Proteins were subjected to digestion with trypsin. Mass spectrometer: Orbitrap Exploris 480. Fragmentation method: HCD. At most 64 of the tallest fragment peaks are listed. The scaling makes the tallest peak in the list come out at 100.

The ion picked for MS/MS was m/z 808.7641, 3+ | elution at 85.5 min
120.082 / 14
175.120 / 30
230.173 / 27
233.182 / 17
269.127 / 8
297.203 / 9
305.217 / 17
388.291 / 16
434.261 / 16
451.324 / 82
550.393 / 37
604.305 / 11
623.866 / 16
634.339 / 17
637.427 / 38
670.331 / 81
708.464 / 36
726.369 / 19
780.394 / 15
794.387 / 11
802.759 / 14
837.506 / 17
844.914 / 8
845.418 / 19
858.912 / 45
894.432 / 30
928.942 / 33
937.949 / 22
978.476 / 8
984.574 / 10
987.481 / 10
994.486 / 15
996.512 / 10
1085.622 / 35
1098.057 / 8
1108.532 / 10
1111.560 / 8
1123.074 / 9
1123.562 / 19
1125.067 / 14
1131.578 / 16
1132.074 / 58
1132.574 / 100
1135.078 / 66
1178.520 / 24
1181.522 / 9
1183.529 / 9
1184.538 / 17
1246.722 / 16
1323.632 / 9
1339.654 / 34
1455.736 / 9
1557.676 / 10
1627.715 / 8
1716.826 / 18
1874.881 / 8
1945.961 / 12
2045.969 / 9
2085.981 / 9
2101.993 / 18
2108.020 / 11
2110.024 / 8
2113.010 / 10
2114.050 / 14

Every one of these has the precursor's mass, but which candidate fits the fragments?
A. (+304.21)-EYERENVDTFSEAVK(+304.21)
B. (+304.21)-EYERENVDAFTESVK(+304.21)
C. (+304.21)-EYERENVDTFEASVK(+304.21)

Option C, (+304.21)-EYERENVDTFEASVK(+304.21). Tally of matched b and y ions: 13 for A, 12 for B and 18 for C.

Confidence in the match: 99%
Fragment ions:
451.324: y1+
550.393: y2+
637.427: y3+
708.464: y4+
837.506: y5+
984.574: y6+
1085.622: y7+
434.261: b1+
726.369: b3+
1339.654: b8+
670.331: b8++
794.387: b10++
1716.826: b11+
858.912: b11++
894.432: b12++
1874.881: b13+
937.949: b13++
987.481: b14++
994.486: b5-NH3+
1108.532: b6-NH3+
604.305: b7-NH3++
928.942: b13-H2O++
978.476: b14-H2O++
802.759: p-H2O+++
120.082: imm. F
305.217: intact tag